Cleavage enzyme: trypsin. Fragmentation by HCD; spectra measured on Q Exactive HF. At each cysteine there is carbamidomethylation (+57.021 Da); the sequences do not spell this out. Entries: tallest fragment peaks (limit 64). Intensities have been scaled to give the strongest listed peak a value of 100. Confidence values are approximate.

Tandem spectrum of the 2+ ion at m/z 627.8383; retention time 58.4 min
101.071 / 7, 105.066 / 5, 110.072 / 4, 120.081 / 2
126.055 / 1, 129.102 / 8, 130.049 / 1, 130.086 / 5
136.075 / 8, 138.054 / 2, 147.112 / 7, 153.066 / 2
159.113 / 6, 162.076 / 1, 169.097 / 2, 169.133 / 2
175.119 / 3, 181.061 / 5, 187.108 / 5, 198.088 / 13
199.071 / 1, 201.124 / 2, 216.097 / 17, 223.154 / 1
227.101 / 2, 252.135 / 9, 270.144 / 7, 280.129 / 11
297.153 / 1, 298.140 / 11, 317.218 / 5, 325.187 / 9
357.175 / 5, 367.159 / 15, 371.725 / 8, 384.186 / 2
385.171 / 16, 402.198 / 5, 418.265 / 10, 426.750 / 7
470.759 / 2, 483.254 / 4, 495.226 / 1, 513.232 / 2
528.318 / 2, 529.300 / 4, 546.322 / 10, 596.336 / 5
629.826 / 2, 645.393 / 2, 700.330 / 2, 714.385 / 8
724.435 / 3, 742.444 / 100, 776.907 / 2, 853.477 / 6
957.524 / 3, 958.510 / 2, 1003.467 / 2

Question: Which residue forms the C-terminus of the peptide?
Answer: The residue is lysine (K).

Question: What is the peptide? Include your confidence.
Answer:
* [Gln->pyro-Glu]-QSVSQPVQTGLK [confident, 99%]

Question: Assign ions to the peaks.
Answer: [(101.07, "Imm-Q"), (129.10, "y1-H2O"), (130.09, "y1-NH3"), (147.11, "y1"), (159.11, "internal SV-CO"), (169.10, "internal SV-H2O"), (181.06, "b2-H2O"), (187.11, "internal SV"), (198.09, "internal SQ-H2O"), (199.07, "b2"), (216.10, "internal SQ"), (270.14, "a3"), (280.13, "b3-H2O"), (298.14, "b3"), (317.22, "y3"), (325.19, "internal QPV"), (357.18, "a4"), (367.16, "b4-H2O"), (371.73, "y7++"), (385.17, "b4"), (402.20, "internal SVSQ"), (418.27, "y4"), (426.75, "y8-H2O++"), (470.76, "y9-NH3++"), (483.25, "internal PVQTG"), (513.23, "b5"), (528.32, "y5-H2O"), (529.30, "y5-NH3"), (546.32, "y5"), (596.34, "internal PVQTGL"), (645.39, "y6"), (724.44, "y7-H2O"), (742.44, "y7"), (853.48, "y8-NH3"), (957.52, "y9")]

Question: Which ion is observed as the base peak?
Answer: At m/z 742.444 the ion is y7, which denotes the last 7 residues (PVQTGLK), charge 1+.

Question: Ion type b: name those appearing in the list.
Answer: b2, b3, b4 and b5.

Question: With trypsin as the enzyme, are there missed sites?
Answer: None.

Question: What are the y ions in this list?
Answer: y1, y3, y4, y5, y6, y7 and y9.